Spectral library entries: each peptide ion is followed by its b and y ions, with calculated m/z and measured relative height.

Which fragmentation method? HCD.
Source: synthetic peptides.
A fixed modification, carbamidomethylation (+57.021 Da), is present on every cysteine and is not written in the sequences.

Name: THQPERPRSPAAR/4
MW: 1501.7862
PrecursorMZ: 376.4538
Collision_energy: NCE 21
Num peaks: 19
175.119 10 y1+
207.627 16 y4++
239.114 186 b2+
246.156 17 y2+
304.182 34 y8+++
317.193 16 y3+
334.846 31 b8+++
363.856 37 b9+++
367.172 33 b3+
375.188 10 b6++
377.720 72 y7++
379.548 230 y10+++
414.246 42 y4+
422.234 999 y11+++
443.565 11 b12+++
455.770 6 y8++
467.920 368 y12+++
501.278 16 y5+
568.818 22 y10++

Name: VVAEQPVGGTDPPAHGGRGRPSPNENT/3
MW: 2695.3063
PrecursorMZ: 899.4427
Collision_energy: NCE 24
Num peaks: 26
199.144 93 b2+
270.181 79 b3+
399.224 94 b4+
527.282 189 b5+
621.303 18 y12++
624.335 17 b6+
689.832 9 y13++
723.404 25 b7+
773.877 8 y15++
780.425 16 b8+
822.404 774 y16++
837.446 7 b9+
879.917 13 y17++
930.441 16 y18++
958.952 63 y19++
987.462 165 y20++
1036.996 51 y21++
1053.521 51 b11+
1085.523 999 y22++
1149.552 93 y23++
1150.574 72 b12+
1214.073 39 y24++
1241.598 15 y12+
1249.592 84 y25++
1299.126 5 y26++
1643.800 8 y16+

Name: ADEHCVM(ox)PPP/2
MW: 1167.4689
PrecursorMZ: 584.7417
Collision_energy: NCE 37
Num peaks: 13
116.071 81 y1+
187.071 23 b2+
213.123 999 y2+
310.176 699 y3+
316.114 8 b3+
356.640 23 b6++
430.157 45 b7++
453.173 158 b4+
478.684 9 b8++
613.203 280 b5+
712.272 350 b6+
859.307 245 b7+
956.360 10 b8+

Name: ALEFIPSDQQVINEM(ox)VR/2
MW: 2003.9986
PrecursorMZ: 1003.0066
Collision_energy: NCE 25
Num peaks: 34
175.119 17 y1+
185.128 94 b2+
274.187 9 y2+
314.171 223 b3+
421.223 21 y3+
461.239 616 b4+
550.265 23 y4+
574.324 270 b5+
624.306 2 y10++
664.308 88 y5+
667.822 1 y11++
671.376 12 b6+
716.348 528 y12++
758.408 3 b7+
772.891 75 y13++
777.392 75 y6+
846.425 11 y14++
873.435 3 b8+
876.461 36 y7+
910.946 6 y15++
1001.494 7 b9+
1004.519 26 y8+
1129.552 8 b10+
1132.578 35 y9+
1228.621 19 b11+
1247.605 18 y10+
1334.637 32 y11+
1341.705 11 b12+
1431.690 999 y12+
1455.748 3 b13+
1544.774 37 y13+
1584.790 2 b14+
1691.842 8 y14+
1830.894 2 b16+

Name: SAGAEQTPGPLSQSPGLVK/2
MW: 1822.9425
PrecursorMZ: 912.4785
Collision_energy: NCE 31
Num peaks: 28
147.113 33 y1+
159.076 19 b2+
216.098 81 b3+
246.181 38 y2+
287.135 82 b4+
359.265 9 y3+
416.178 89 b5+
416.287 16 y4+
513.340 180 y5+
541.814 13 y11++
544.236 57 b6+
590.340 134 y12++
600.372 132 y6+
640.864 43 y13++
645.284 154 b7+
728.430 36 y7+
799.358 8 b9+
815.462 92 y8+
928.546 8 y9+
1009.495 8 b11+
1025.599 96 y10+
1082.620 91 y11+
1179.673 999 y12+
1224.585 8 b13+
1280.721 138 y13+
1311.618 10 b14+
1408.779 33 y14+
1537.822 14 y15+

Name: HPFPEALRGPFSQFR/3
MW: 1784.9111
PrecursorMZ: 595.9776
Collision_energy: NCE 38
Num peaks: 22
175.119 262 y1+
235.119 450 b2+
322.187 28 y2+
382.187 36 b3+
391.203 18 y6++
450.246 22 y3+
497.764 26 y8++
537.278 72 y4+
554.307 32 y9++
589.825 281 y10++
654.346 112 y11++
679.320 23 b6+
684.346 31 y5+
702.873 999 y12++
776.407 351 y13++
781.399 83 y6+
792.404 18 b7+
806.407 10 b14++
824.933 805 y14++
838.421 245 y7+
1005.526 10 b9+
1249.648 20 b11+

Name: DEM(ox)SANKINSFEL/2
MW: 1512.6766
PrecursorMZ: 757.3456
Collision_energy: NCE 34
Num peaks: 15
132.102 610 y1+
245.077 963 b2+
261.145 251 y2+
392.112 999 b3+
408.213 115 y3+
479.144 183 b4+
550.181 144 b5+
553.743 221 b10++
664.224 258 b6+
792.319 219 b7+
905.403 704 b8+
964.510 231 y8+
1019.446 325 b9+
1106.478 361 b10+
1122.579 201 y10+